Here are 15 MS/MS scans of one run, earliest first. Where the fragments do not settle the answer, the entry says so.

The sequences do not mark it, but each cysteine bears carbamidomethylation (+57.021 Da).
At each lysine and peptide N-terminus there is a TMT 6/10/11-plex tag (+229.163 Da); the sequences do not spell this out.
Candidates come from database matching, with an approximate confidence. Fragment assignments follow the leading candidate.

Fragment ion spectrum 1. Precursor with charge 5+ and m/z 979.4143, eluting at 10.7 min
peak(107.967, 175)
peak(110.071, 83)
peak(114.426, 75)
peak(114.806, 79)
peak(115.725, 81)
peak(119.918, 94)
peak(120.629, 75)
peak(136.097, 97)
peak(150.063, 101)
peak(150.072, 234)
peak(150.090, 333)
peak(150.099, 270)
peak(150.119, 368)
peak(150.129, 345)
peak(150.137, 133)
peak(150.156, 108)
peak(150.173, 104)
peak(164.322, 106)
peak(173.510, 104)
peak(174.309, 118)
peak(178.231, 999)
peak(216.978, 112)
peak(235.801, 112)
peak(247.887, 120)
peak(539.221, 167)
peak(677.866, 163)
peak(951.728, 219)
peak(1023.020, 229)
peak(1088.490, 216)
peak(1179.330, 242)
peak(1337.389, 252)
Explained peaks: nothing assigned
Peptide matches: no reliable match

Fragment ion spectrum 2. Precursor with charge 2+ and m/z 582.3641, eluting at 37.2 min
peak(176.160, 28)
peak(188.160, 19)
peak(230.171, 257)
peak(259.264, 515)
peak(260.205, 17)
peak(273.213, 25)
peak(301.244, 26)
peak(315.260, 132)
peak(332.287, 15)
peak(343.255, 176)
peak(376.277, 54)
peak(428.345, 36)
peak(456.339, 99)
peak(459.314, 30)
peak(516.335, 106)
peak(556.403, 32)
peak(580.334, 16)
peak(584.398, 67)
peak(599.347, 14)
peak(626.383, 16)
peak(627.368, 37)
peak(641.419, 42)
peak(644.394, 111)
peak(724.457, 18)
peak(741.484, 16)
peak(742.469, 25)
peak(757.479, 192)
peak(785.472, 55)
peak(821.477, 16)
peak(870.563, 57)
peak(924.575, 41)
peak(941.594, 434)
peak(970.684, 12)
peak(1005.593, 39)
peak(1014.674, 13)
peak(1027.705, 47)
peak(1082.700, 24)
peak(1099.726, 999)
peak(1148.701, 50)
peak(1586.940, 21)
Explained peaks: nothing assigned
Peptide matches: unidentified

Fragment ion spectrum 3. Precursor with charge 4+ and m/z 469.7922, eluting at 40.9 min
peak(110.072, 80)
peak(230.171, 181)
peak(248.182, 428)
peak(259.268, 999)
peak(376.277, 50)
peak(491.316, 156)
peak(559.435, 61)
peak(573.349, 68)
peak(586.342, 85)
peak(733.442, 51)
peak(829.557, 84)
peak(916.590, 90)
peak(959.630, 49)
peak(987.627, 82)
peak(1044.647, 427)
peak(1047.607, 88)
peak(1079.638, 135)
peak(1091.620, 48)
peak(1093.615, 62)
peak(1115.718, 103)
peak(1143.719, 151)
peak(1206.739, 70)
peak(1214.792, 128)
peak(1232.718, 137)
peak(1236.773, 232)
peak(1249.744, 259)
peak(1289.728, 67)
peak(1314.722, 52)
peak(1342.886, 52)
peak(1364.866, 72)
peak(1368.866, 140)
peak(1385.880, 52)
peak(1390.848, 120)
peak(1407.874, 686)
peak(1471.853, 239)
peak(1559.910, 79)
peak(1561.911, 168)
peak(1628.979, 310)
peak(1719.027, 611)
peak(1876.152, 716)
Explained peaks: 376.277 y1, 733.442 y4, 916.590 b4, 1044.647 b5, 1143.719 b6, 1115.718 a6, 1876.152 precursor, 230.171 whole tag
Peptide matches:
  VTKEQVQQTK (leaning)

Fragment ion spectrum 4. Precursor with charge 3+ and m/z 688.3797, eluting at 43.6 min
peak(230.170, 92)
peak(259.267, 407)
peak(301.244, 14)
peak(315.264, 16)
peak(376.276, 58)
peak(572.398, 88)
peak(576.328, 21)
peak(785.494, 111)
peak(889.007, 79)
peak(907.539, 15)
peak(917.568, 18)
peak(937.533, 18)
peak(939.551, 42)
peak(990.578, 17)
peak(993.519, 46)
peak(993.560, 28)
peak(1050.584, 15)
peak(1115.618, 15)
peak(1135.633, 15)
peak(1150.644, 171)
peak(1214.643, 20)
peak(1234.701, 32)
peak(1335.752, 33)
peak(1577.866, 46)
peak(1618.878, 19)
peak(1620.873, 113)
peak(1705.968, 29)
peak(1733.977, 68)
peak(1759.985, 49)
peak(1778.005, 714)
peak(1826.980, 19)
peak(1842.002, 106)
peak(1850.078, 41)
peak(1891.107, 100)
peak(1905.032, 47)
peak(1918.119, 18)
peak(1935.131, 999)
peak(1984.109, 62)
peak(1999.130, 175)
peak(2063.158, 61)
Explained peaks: nothing assigned
Peptide matches: no peptide assigned

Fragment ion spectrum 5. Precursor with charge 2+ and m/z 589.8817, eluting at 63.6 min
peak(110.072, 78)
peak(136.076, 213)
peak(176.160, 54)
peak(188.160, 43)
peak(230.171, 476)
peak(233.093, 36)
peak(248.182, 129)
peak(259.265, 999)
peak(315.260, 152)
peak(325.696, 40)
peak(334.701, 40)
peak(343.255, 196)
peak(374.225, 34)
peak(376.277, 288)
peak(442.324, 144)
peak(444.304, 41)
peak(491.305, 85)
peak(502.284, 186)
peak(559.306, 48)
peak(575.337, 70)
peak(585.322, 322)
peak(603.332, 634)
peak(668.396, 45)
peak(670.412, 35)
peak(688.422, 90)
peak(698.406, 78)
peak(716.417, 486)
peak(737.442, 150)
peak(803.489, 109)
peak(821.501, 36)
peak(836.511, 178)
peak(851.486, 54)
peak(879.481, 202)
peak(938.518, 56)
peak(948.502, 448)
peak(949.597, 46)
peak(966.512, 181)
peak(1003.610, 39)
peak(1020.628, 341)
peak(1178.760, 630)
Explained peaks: nothing assigned
Peptide matches: unassigned

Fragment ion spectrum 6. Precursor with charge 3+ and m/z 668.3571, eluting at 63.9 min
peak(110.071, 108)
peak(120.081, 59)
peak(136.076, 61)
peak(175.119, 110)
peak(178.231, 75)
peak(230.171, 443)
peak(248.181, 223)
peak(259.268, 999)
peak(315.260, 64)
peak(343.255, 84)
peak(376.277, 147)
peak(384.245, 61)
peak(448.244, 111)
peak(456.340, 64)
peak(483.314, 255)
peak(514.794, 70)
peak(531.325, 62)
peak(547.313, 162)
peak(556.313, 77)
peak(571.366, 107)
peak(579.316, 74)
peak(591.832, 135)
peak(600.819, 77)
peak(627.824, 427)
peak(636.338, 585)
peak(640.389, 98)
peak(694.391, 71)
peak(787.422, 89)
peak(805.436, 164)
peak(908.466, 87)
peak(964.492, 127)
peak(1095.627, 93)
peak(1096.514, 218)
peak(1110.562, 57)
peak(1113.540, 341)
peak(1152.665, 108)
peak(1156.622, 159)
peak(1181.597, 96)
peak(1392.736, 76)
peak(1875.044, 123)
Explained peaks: nothing assigned
Peptide matches: not identified

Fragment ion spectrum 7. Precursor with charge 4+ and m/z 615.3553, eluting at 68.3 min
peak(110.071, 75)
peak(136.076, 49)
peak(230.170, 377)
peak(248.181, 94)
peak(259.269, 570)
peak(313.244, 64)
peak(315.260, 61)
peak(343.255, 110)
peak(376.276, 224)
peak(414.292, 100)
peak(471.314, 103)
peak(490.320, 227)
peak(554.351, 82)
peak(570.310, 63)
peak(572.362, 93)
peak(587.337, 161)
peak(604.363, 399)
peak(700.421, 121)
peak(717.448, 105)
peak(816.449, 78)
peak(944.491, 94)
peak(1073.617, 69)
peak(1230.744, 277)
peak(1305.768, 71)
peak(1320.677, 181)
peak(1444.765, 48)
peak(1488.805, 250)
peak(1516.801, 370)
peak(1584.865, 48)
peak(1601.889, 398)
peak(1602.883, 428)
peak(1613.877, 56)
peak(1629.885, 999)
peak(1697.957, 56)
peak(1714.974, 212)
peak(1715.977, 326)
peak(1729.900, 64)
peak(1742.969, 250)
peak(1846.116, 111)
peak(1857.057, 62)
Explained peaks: 376.276 y1, 490.320 y2, 604.363 y3, 717.448 y4, 343.255 b1, 414.292 b2, 471.314 b3, 572.362 b4, 700.421 b5, 587.337 y3-17, 554.351 b4-18, 315.260 a1, 136.076 imm. Y, 230.170 whole tag
Peptide matches:
  LAGTQDQYGRPVLLLNNK (fairly confident)
Species: Bacillus subtilis | Residues the ladder does not order: D6-L14

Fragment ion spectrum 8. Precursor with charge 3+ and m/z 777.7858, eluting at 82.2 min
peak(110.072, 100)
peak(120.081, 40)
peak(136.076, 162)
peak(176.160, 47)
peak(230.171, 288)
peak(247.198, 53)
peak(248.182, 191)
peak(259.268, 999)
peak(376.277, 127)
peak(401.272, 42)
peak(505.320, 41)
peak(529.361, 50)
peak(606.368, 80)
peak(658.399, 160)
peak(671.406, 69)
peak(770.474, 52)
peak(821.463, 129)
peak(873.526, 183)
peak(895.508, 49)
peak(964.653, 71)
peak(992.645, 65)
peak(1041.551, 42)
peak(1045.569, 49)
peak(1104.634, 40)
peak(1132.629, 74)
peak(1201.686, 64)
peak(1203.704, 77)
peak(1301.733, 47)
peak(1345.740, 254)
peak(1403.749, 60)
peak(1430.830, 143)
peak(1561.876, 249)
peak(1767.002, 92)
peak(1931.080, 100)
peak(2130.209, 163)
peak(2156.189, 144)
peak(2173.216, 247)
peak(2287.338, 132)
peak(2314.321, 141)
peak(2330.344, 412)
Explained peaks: nothing assigned
Peptide matches: no reliable match

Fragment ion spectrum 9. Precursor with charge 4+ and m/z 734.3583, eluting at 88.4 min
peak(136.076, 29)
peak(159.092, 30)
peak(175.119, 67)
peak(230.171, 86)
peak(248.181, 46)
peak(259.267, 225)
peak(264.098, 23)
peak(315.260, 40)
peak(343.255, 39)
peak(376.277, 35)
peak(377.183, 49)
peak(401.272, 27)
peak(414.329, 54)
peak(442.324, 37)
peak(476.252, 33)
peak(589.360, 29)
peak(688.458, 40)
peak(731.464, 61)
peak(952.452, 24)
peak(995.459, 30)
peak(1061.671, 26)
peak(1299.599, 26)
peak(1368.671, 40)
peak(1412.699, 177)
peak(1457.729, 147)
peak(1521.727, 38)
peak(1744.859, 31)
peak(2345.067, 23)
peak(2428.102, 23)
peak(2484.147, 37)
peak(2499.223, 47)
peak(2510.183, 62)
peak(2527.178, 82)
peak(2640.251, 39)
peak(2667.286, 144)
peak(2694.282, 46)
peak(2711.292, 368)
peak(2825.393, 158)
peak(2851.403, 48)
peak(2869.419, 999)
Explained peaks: nothing assigned
Peptide matches: no peptide assigned

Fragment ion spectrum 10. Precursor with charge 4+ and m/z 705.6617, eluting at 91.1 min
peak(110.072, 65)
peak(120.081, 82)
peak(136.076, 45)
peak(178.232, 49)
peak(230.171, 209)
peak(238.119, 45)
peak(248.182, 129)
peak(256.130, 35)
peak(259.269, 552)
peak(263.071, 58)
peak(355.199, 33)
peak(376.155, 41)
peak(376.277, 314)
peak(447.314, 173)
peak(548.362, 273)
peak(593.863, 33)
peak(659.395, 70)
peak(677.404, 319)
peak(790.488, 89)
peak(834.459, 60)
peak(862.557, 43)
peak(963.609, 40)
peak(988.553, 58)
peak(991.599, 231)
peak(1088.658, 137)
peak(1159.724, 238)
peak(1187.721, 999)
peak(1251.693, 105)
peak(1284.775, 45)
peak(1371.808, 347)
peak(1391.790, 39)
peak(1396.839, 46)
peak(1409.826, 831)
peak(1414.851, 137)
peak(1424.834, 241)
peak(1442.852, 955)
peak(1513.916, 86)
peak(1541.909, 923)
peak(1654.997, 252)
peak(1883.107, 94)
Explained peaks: 376.277 y1, 447.314 y2, 548.362 y3, 677.404 y4, 790.488 y5, 862.557 b3, 991.599 b4, 1088.658 b5, 1187.721 b6, 1284.775 b7, 1371.808 b8, 1442.852 b9, 1541.909 b10, 1654.997 b11, 1883.107 b13, 659.395 y4-18, 988.553 y7-64, 1424.834 b9-18, 963.609 a4, 1159.724 a6, 1414.851 a9, 1513.916 a10, 238.119 int(PSA-18), 256.130 int(PSA), 263.071 int(DM[+15.9949]), 355.199 int(VPSA), 376.155 int(LDM[+15.9949]), 120.081 imm. F, 230.171 whole tag
Peptide matches:
  FKQEPVPSAVILDM[+15.9949]LETAK (confident)
Species: Bacillus subtilis | Residues the ladder does not order: F1-Q3, L12-D13

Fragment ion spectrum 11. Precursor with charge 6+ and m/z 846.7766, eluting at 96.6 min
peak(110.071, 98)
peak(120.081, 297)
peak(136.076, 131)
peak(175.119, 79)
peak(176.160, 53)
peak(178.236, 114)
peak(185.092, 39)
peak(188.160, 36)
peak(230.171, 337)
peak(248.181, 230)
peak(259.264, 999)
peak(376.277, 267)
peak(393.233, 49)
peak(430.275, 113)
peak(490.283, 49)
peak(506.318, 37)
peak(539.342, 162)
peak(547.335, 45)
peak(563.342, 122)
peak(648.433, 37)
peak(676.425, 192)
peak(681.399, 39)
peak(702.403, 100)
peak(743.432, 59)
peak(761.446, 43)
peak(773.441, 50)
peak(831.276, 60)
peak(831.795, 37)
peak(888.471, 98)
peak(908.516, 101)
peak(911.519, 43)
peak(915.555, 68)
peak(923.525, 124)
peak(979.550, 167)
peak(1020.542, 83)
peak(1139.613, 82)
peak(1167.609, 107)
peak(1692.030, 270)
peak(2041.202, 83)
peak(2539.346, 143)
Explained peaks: nothing assigned
Peptide matches: none found

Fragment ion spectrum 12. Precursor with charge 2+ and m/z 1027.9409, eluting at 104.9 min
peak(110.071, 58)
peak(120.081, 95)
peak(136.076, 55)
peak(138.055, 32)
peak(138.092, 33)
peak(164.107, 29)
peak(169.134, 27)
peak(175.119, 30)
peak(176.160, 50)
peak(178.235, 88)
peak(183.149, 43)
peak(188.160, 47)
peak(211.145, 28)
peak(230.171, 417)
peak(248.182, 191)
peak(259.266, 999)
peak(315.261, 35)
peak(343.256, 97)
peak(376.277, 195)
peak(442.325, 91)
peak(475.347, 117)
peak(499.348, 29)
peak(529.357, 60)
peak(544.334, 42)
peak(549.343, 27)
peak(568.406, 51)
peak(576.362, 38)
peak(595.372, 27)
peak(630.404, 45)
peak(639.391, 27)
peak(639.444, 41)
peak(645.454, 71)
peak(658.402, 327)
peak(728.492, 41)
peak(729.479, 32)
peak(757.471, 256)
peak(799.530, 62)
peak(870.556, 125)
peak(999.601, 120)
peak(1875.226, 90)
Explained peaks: nothing assigned
Peptide matches: none found

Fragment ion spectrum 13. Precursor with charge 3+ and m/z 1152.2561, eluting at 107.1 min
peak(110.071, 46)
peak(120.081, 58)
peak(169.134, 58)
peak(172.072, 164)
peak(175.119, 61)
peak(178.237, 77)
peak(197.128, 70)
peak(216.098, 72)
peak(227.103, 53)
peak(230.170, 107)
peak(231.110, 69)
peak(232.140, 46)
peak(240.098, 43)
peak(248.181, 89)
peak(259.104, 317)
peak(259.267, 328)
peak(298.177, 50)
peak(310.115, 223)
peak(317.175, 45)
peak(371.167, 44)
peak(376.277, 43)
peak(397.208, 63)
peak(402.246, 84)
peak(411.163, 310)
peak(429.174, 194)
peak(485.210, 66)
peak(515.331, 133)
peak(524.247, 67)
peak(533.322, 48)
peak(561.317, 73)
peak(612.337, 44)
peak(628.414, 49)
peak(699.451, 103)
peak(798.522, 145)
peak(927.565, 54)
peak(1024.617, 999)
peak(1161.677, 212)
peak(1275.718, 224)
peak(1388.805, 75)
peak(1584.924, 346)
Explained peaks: nothing assigned
Peptide matches: none found

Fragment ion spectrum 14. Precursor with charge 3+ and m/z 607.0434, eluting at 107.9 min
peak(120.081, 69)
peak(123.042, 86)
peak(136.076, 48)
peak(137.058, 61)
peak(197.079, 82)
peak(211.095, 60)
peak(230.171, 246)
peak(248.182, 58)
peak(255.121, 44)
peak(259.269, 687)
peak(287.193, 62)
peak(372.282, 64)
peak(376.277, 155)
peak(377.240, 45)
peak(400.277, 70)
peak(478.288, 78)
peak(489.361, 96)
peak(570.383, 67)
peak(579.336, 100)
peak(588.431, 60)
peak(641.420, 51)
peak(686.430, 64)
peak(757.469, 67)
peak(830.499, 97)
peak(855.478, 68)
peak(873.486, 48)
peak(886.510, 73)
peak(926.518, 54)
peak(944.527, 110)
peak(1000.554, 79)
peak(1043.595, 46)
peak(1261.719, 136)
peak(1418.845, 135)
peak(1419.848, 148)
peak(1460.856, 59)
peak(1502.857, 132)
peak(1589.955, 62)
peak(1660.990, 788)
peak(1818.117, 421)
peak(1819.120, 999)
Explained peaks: nothing assigned
Peptide matches: no reliable match

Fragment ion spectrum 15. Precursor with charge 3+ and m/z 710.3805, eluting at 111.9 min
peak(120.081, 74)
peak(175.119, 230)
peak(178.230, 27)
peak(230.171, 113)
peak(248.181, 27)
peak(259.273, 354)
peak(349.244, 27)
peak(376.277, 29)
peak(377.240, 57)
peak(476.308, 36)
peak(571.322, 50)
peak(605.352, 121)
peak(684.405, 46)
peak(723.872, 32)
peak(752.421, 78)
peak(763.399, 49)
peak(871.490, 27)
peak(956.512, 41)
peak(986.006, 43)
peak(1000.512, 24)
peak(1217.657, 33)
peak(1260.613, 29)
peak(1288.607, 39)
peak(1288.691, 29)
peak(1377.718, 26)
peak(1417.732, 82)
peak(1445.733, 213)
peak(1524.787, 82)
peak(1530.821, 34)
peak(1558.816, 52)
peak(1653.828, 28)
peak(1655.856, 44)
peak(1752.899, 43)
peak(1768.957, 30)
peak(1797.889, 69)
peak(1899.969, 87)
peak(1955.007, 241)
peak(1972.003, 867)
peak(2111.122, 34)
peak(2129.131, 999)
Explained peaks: nothing assigned
Peptide matches: none found

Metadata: Sampled organism(s): Bacillus subtilis PY79. Conditions of this sample: strain: PY79; material: mature spores; extract: high pH reversed-phase peptide fraction; fraction: 6. Cleavage enzyme: trypsin. MS/MS acquired on Orbitrap Fusion.